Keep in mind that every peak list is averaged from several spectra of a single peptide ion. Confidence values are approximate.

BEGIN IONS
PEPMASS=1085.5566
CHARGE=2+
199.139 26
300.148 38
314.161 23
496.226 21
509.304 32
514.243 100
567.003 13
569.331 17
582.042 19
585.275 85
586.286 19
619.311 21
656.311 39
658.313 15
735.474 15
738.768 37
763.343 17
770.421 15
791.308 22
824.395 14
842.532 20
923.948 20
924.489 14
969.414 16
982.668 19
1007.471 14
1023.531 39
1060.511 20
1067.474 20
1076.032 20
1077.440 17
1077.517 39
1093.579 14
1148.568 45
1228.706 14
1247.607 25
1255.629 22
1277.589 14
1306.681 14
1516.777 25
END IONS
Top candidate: (ac)-GTVVDAAPAVVAEVTENMLGGK, probability 0.90
Calculated monoisotopic mass: 2169.0987 Da; Cleavages seen: 9 of 21
Fragment matches: 199.139: int. VV; 300.148: b(3); 314.161: int. VVD; 496.226: b(5)-H2O; 514.243: b(5); 585.275: b(6); 586.286: b(6) iso1; 619.311: y(6); 656.311: b(7); 824.395: b(9); 1077.517: y(10); 1093.579: b(12); 1148.568: y(11); 1247.607: y(12)

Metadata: The sample under study is from Zea mays. The technique used to fragment the peptides was CID.